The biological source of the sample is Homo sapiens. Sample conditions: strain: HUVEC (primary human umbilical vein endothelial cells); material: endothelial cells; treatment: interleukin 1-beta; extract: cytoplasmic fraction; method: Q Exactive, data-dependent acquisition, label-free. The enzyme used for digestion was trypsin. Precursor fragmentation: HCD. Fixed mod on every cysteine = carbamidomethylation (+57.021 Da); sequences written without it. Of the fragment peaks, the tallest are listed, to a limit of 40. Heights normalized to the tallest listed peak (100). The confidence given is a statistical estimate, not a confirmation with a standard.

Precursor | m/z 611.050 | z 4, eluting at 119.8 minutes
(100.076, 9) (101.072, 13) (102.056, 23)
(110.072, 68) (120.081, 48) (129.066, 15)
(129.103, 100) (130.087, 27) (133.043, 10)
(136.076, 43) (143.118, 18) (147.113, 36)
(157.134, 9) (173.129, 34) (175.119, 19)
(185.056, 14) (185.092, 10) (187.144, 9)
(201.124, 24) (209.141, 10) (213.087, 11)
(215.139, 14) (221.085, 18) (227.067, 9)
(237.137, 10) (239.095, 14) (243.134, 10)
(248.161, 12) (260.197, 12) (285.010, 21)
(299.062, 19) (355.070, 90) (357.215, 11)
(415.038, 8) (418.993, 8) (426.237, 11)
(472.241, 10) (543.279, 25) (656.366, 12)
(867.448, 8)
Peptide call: KLDDAIEDCTN[+0.9840]AVKLDDTYIK
Est. probability: 85%
Other candidates: -
Chemical formula: C104H169N25O40S | Bonds covered: 7 of 20 | Organism: Homo sapiens | Order not fixed by the main ion series: K1-D3, E7-K14, L15-Y19
What each peak is:
147.113: y1
260.197: y2
867.448: y7
357.215: b3
472.241: b4
543.279: b5
656.366: b6
129.103: y1-18
130.087: y1-17
102.056: imm E
133.043: imm C(cam)
136.076: imm Y